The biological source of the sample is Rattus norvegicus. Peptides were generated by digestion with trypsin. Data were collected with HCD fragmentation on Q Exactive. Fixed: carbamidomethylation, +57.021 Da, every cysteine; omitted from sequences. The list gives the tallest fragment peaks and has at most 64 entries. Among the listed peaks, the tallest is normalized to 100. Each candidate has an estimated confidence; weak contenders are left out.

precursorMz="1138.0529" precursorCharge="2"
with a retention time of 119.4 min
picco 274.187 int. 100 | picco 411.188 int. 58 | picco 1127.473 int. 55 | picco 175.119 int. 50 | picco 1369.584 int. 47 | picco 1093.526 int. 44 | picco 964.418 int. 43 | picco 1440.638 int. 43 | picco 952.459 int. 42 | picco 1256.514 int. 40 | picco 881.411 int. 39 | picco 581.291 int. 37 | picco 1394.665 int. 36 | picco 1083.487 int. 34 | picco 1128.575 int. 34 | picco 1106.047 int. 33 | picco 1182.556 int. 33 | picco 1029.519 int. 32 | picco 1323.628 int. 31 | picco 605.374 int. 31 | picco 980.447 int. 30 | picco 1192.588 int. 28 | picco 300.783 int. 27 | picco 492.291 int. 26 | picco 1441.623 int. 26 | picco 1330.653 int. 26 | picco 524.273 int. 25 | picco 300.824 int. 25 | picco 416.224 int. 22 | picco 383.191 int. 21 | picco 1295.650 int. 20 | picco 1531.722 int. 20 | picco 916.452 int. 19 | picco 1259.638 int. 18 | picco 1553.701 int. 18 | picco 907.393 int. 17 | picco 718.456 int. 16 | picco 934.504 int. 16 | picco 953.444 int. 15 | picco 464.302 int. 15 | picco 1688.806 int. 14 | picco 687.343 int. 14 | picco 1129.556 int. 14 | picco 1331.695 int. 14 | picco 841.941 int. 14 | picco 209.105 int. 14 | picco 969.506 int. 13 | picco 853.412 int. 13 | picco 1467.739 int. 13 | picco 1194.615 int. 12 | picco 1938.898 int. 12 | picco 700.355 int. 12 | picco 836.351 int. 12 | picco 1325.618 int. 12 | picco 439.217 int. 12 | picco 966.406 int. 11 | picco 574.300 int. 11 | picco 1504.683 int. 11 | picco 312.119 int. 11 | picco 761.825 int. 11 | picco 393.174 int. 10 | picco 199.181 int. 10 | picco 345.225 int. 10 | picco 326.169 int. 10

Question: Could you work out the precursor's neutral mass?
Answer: By the relation M = (m/z − 1.00728) × 2, M is 2274.091 Da.

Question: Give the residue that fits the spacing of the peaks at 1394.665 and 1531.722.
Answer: The distance between the peaks is 137.057, which fits the residue mass of histidine (H), 137.059.

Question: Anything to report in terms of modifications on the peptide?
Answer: Reportable modification: yes; cyclisation to pyroglutamate on the N-terminus and oxidation on M16.

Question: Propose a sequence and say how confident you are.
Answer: [Gln->pyro-Glu]-QAEVLGYHAMVLSTAM[Oxidation]QGDVR, probability 90%

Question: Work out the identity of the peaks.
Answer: y1 175.119, y2 274.187, b3 312.119, a4 383.191, b4-H2O 393.174, b4 411.188, b5 524.273, y5 574.300, b6 581.291, a8 853.412, b8 881.411, y9-CH4SO 916.452, b9 952.459, y9 980.447, b10 1083.487, y10 1093.526, p-CH4SO 2+ 1106.047, b11 1182.556, y11 1192.588, y12-CH4SO 1259.638, b12 1295.650, y12 1323.628, y13 1394.665, y14-CH4SO 1467.739, y14 1531.722

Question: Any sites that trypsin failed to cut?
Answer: Count: 0.

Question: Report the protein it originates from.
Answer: Glycerate kinase (Glyctk, Q0VGK3), residues 322 to 342.

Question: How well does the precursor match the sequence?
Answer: Since the calculated m/z is 1138.0459, the error works out to +6.1 ppm.

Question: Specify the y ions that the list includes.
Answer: y1, y2, y5, y9, y10, y11, y12, y13 and y14.